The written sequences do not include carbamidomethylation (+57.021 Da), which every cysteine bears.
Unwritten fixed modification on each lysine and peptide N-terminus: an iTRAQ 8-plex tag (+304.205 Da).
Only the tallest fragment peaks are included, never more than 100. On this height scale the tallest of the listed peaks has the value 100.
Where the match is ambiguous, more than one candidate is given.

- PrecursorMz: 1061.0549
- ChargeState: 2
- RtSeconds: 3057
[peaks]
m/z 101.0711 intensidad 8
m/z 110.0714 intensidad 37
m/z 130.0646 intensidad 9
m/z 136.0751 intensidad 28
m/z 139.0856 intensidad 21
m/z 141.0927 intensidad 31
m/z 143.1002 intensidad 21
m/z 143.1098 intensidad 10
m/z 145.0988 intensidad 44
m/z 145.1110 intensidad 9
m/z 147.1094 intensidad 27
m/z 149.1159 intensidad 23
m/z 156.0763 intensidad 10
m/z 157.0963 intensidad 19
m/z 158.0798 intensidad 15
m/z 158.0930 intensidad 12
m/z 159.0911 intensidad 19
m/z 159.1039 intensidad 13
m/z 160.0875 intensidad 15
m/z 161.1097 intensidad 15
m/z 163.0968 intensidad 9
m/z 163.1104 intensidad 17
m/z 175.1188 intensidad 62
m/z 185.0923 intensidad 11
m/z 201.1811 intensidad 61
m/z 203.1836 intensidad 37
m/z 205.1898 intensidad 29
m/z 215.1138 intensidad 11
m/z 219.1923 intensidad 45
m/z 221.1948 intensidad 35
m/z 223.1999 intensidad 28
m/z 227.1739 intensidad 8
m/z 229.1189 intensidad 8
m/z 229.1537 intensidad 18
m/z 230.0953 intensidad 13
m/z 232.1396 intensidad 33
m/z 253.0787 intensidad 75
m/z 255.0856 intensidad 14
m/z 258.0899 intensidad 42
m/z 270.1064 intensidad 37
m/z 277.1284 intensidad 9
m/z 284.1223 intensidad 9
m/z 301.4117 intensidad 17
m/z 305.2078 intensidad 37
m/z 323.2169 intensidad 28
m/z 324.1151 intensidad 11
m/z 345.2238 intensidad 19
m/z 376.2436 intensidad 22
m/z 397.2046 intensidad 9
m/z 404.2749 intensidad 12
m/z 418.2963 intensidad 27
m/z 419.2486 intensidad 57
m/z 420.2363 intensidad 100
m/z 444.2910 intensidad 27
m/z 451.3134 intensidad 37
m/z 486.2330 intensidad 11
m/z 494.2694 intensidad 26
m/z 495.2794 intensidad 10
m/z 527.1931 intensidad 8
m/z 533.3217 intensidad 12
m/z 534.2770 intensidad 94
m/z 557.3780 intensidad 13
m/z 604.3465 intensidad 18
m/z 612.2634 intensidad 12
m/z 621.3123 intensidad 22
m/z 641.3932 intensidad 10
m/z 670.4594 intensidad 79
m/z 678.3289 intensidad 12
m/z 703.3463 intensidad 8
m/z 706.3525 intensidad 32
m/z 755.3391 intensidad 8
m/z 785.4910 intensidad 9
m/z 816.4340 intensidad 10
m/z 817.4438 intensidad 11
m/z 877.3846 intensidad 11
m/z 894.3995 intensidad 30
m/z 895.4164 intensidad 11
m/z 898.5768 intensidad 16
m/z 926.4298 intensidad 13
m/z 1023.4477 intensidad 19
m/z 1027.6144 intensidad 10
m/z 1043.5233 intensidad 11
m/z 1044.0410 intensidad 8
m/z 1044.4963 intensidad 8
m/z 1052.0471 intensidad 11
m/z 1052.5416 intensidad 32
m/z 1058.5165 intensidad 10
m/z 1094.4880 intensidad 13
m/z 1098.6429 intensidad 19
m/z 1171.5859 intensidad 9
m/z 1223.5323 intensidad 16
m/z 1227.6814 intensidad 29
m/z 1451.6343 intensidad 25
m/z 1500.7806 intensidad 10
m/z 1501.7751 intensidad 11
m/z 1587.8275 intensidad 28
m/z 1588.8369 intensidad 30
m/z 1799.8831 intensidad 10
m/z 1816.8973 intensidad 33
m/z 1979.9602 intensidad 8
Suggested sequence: NDSGTDEAELDLIVIGR
Confidence: very strong
Molecular formula: C82[13C]7H149N24[15N]O34
Calculated monoisotopic mass: 2120.0904 Da
Precursor mass error: +2.3 ppm
Intensity explained: 34%
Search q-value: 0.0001
Protein match: Projectin (C7M84_009914, A0A423T5F8)
Protein positions: 325-341
Taxon: Penaeus vannamei
Neutral mass: 2120.095 Da
Annotated peaks:
b2+: 534.2770
y6+: 670.4594
y1+: 175.1188
b1+: 419.2486
y2+: 232.1396
precursor-NH3++: 1052.5416
y15+ 13C: 1588.8369
b6+: 894.3995
y11+: 1227.6814
y15+: 1587.8275
y4+: 444.2910
b11+: 1451.6343
b3+: 621.3123
y10+: 1098.6429
y3+: 345.2238
b7+: 1023.4477
y8+: 898.5768
b9+: 1223.5323
y5+: 557.3780
b8+: 1094.4880
y1-NH3+: 158.0930
b4+: 678.3289
y14+ 13C: 1501.7751
b6-NH3+: 877.3846
precursor-H2O++: 1052.0471
y2-NH3+: 215.1138
y9+: 1027.6144
y14+: 1500.7806
y7+: 785.4910

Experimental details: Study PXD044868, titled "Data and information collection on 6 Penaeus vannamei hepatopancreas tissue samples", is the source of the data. The sample was obtained from Penaeus vannamei. Sample details: material: hepatopancreas; treatment: white spot syndrome virus infection; time: 12 h post infection. Proteins were digested with trypsin. Data acquired on Q Exactive HF.